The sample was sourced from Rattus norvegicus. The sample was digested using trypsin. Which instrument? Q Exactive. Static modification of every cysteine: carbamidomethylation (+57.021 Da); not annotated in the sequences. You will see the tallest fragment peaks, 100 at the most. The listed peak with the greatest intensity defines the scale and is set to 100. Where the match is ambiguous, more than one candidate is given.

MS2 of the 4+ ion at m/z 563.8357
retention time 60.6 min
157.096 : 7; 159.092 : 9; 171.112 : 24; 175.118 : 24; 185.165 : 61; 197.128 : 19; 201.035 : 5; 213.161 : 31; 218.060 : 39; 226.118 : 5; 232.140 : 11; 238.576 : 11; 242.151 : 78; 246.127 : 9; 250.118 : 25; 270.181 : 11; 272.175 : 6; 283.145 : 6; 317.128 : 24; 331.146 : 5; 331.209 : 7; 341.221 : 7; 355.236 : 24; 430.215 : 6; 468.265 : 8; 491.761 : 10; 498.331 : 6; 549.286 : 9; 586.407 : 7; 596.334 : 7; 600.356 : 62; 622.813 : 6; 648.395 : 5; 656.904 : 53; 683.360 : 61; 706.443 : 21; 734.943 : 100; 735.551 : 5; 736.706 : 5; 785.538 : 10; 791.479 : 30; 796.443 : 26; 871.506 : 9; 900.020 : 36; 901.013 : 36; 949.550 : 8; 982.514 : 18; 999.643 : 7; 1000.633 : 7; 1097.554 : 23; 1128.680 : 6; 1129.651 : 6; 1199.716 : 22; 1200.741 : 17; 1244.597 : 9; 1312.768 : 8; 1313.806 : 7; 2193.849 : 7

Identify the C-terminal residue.
Arginine (R).

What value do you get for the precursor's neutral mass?
That works out to 2251.314 Da: (m/z − 1.00728) × 4.

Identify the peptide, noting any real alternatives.
AAVIVGCIGVIAEVDKAALVKR
ID confidence: very high, 99%
Close rivals: nothing close

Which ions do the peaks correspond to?
y1 at 175.118, y5 at 586.407, y7 at 785.538, y9 at 999.643, y10 at 1128.680, y11 at 1199.716, y11^2 at 600.356, y12^2 at 656.904, y13^2 at 706.443, y14^2 at 734.943, y16^2 at 871.506, y17^2 at 900.020, y18^2 at 949.550, b3 at 242.151, b4 at 355.236, y12-17^2 at 648.395, int VG at 157.096, int AV at 171.112, int VI-28 at 185.165, int VI at 213.161, int GC at 218.060, int IVG at 270.181, int VGC at 317.128, int GCI at 331.146, int GVIA at 341.221, int IVGC at 430.215

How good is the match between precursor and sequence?
The calculated m/z equals 563.8344; accordingly, the error equals +2.3 ppm.

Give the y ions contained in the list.
y1, y5, y7, y9, y10, y11, y12, y13, y14, y16, y17 and y18.

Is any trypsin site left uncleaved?
2 left uncut: after K16 and K21.

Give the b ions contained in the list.
b3 and b4.